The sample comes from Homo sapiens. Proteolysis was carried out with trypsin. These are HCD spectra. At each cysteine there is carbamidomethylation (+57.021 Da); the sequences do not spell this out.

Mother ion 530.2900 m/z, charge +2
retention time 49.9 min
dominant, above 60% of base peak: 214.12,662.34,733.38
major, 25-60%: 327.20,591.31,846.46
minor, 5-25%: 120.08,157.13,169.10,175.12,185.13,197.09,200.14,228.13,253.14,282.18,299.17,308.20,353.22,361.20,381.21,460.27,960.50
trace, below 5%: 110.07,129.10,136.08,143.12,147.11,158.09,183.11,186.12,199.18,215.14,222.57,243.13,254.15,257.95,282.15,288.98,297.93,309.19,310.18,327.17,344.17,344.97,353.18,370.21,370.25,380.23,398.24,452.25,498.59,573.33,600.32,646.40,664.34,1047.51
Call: VNLAAMVWR
Estimated probability: 99%
Mods: none
Formula: C48H78N14O11S
Theoretical neutral mass: 1058.5695 Da
Precursor error: -3.8 ppm
Bonds covered: 8 of 8
Source protein: SREBP regulating gene protein (SPRING1, Q9H741)
Observed mass: 1058.565 Da
Fragment annotation: internal LA-CO 157.13, y(1)-NH3 158.09, y(1) 175.12, internal LA 185.13, a(2) 186.12, b(2)-NH3 197.09, internal NL-CO 200.14, b(2) 214.12, internal NL 228.13, internal NLA 299.17, b(3)-H2O 309.19, b(3)-NH3 310.18, b(3) 327.20, y(2)-NH3 344.17, y(2) 361.20, internal NLAA 370.21, b(4)-H2O 380.23, b(4)-NH3 381.21, b(4) 398.24, b(5)-NH3 452.25, y(3) 460.27, y(4) 591.31, b(6) 600.32, y(5) 662.34, y(6) 733.38, y(7) 846.46, y(8) 960.50